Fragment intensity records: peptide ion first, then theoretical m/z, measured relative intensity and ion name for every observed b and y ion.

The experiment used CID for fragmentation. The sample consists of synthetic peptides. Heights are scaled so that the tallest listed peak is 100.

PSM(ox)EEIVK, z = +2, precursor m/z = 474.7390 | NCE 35
- 147.113:26.0 (y1)
- 185.092:26.0 (b2)
- 244.658:12.0 (y4^2)
- 246.181:23.0 (y2)
- 309.179:2.0 (y5^2)
- 332.127:8.0 (b3)
- 359.265:41.0 (y3)
- 426.213:16.0 (y7^2)
- 461.170:42.0 (b4)
- 488.308:25.0 (y4)
- 590.213:45.0 (b5)
- 617.350:44.0 (y5)
- 703.297:43.0 (b6)
- 764.386:83.0 (y6)
- 802.365:38.0 (b7)
- 851.418:100.0 (y7)

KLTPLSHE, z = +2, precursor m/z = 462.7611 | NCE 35
- 148.060:3.8 (y1)
- 242.186:23.8 (b2)
- 243.121:3.8 (y4^2)
- 285.119:15.0 (y2)
- 291.648:2.5 (y5^2)
- 342.172:2.5 (y6^2)
- 343.234:25.0 (b3)
- 372.151:21.3 (y3)
- 389.235:28.8 (b7^2)
- 398.714:22.5 (y7^2)
- 440.287:5.0 (b4)
- 485.235:3.8 (y4)
- 553.371:6.2 (b5)
- 582.288:100.0 (y5)
- 640.403:15.0 (b6)
- 683.336:95.0 (y6)
- 777.462:10.0 (b7)
- 796.420:63.8 (y7)

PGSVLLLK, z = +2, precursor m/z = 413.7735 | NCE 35
- 147.113:19.0 (y1)
- 155.081:19.0 (b2)
- 242.114:13.0 (b3)
- 243.686:2.0 (y4^2)
- 260.197:31.0 (y2)
- 336.736:2.0 (y6^2)
- 341.182:8.0 (b4)
- 365.247:1.0 (y7^2)
- 373.281:13.0 (y3)
- 454.266:12.0 (b5)
- 486.365:21.0 (y4)
- 567.350:25.0 (b6)
- 585.433:12.0 (y5)
- 672.465:53.0 (y6)
- 680.434:11.0 (b7)
- 729.487:100.0 (y7)

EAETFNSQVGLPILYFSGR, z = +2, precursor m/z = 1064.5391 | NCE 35
- 319.172:2.0 (y3)
- 466.241:14.0 (y4)
- 561.819:1.0 (y10^2)
- 578.246:2.0 (b5)
- 629.304:18.0 (y5)
- 692.289:2.0 (b6)
- 742.388:22.0 (y6)
- 779.321:1.0 (b7)
- 855.472:2.0 (y7)
- 899.978:4.0 (y16^2)
- 907.379:4.0 (b8)
- 952.525:100.0 (y8)
- 964.499:1.0 (y17^2)
- 1006.448:15.0 (b9)
- 1122.631:68.0 (y10)
- 1176.553:21.0 (b11)
- 1221.699:21.0 (y11)
- 1349.758:7.0 (y12)
- 1386.690:5.0 (b13)
- 1436.790:8.0 (y13)
- 1499.774:4.0 (b14)
- 1550.833:7.0 (y14)
- 1662.837:5.0 (b15)
- 1697.901:2.0 (y15)
- 1809.906:2.0 (b16)

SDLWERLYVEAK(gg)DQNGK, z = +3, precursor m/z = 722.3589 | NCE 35
- 281.135:2.5 (y5^2)
- 316.150:17.7 (b3)
- 318.177:13.9 (y3)
- 394.190:8.9 (b6^2)
- 402.204:16.5 (y6^2)
- 437.723:26.6 (y7^2)
- 446.236:22.8 (y4)
- 450.732:8.9 (b7^2)
- 502.230:31.6 (b4)
- 532.264:20.3 (b8^2)
- 551.778:19.0 (y9^2)
- 561.263:74.7 (y5)
- 581.798:34.2 (b9^2)
- 631.272:44.3 (b5)
- 633.310:36.7 (y10^2)
- 646.320:20.3 (b10^2)
- 681.838:30.4 (b11^2)
- 689.852:34.2 (y11^2)
- 767.902:26.6 (y12^2)
- 787.373:68.4 (b6)
- 802.907:24.0 (b12^2)
- 803.401:82.3 (y6)
- 832.424:30.4 (y13^2)
- 860.420:46.8 (b13^2)
- 874.438:82.3 (y7)
- 900.457:45.6 (b7)
- 924.450:15.2 (b14^2)
- 925.463:100.0 (y14^2)
- 981.471:20.3 (b15^2)
- 982.005:51.9 (y15^2)
- 1003.480:63.3 (y8)
- 1009.982:13.9 (b16^2)
- 1039.519:16.5 (y16^2)
- 1063.521:55.7 (b8)
- 1102.549:20.3 (y9)
- 1162.589:48.1 (b9)
- 1265.612:2.5 (y10)
- 1291.632:25.3 (b10)
- 1362.669:13.9 (b11)

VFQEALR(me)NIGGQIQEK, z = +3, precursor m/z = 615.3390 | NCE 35
- 247.144:6.0 (b2)
- 276.155:3.0 (y2)
- 375.203:3.0 (b3)
- 380.203:2.0 (y7^2)
- 404.214:3.0 (y3)
- 429.745:9.0 (b7^2)
- 436.745:3.0 (y8^2)
- 486.767:21.0 (b8^2)
- 493.767:5.0 (y9^2)
- 504.245:3.0 (b4)
- 517.298:5.0 (y4)
- 543.309:86.0 (b9^2)
- 571.819:19.0 (b10^2)
- 575.282:4.0 (b5)
- 578.825:12.0 (y10^2)
- 600.330:4.0 (b11^2)
- 635.367:15.0 (y11^2)
- 645.357:2.0 (y5)
- 664.359:7.0 (b12^2)
- 670.886:15.0 (y12^2)
- 688.366:3.0 (b6)
- 702.378:15.0 (y6)
- 720.902:8.0 (b13^2)
- 735.407:29.0 (y13^2)
- 759.400:100.0 (y7)
- 784.931:6.0 (b14^2)
- 799.436:65.0 (y14^2)
- 849.452:6.0 (b15^2)
- 858.483:4.0 (b7)
- 872.484:7.0 (y8)
- 972.526:11.0 (b8)
- 986.527:7.0 (y9)
- 1085.610:2.0 (b9)

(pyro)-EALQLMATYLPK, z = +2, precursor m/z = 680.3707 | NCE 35
- 244.166:48.0 (y2)
- 296.160:3.0 (b3)
- 357.250:44.0 (y3)
- 412.223:2.0 (y7^2)
- 424.219:28.0 (b4)
- 468.765:4.0 (y8^2)
- 520.313:32.0 (y4)
- 532.794:18.0 (y9^2)
- 537.303:80.0 (b5)
- 589.336:9.0 (y10^2)
- 621.361:83.0 (y5)
- 668.344:86.0 (b6)
- 692.398:100.0 (y6)
- 739.381:64.0 (b7)
- 823.438:66.0 (y7)
- 840.428:19.0 (b8)
- 936.522:38.0 (y8)
- 1003.492:20.0 (b9)
- 1064.581:2.0 (y9)
- 1116.576:89.0 (b10)
- 1213.629:10.0 (b11)
- 1248.702:1.0 (y11)

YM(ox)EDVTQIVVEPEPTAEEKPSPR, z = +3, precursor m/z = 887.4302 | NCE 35
- 311.106:10.0 (b2)
- 359.204:1.0 (y3)
- 421.722:2.0 (y7^2)
- 440.149:5.0 (b3)
- 456.257:9.0 (y4)
- 457.241:4.0 (y8^2)
- 555.176:7.0 (b4)
- 556.291:23.0 (y10^2)
- 584.352:8.0 (y5)
- 654.244:14.0 (b5)
- 669.338:67.0 (y12^2)
- 713.394:5.0 (y6)
- 733.860:34.0 (y13^2)
- 755.292:8.0 (b6)
- 783.394:56.0 (y14^2)
- 832.928:100.0 (y15^2)
- 842.437:4.0 (y7)
- 913.474:2.0 (y8)
- 953.499:25.0 (y17^2)
- 996.434:25.0 (b8)
- 1004.023:82.0 (y18^2)
- 1014.521:2.0 (y9)
- 1053.557:16.0 (y19^2)
- 1095.503:12.0 (b9)
- 1103.017:1.0 (b19^2)
- 1111.574:41.0 (y10)
- 1175.592:88.0 (y21^2)
- 1194.571:15.0 (b10)
- 1243.586:1.0 (b22^2)
- 1249.110:1.0 (y22^2)
- 1323.614:9.0 (b11)
- 1337.670:18.0 (y12)
- 1466.712:3.0 (y13)
- 1549.709:2.0 (b13)
- 1565.781:2.0 (y14)

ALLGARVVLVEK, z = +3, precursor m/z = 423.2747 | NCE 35
- 185.128:12.0 (b2)
- 298.213:3.0 (b3)
- 390.758:1.0 (b8^2)
- 457.295:2.0 (y8^2)
- 485.806:31.0 (y9^2)
- 488.308:1.0 (y4)
- 542.348:100.0 (y10^2)
- 598.890:3.0 (y11^2)

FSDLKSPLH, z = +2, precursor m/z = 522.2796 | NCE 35
- 156.077:35.4 (y1)
- 227.126:4.6 (y4^2)
- 235.108:12.3 (b2)
- 269.161:7.7 (y2)
- 291.174:1.5 (y5^2)
- 339.676:3.1 (b6^2)
- 347.716:18.5 (y6^2)
- 350.135:46.1 (b3)
- 366.214:16.9 (y3)
- 405.229:53.9 (y7^2)
- 444.745:4.6 (b8^2)
- 448.745:52.3 (y8^2)
- 453.246:64.6 (y4)
- 463.219:21.5 (b4)
- 581.341:56.9 (y5)
- 591.314:10.8 (b5)
- 678.346:15.4 (b6)
- 694.425:36.9 (y6)
- 775.398:3.1 (b7)
- 809.452:33.8 (y7)
- 888.483:100.0 (b8)
- 896.484:6.2 (y8)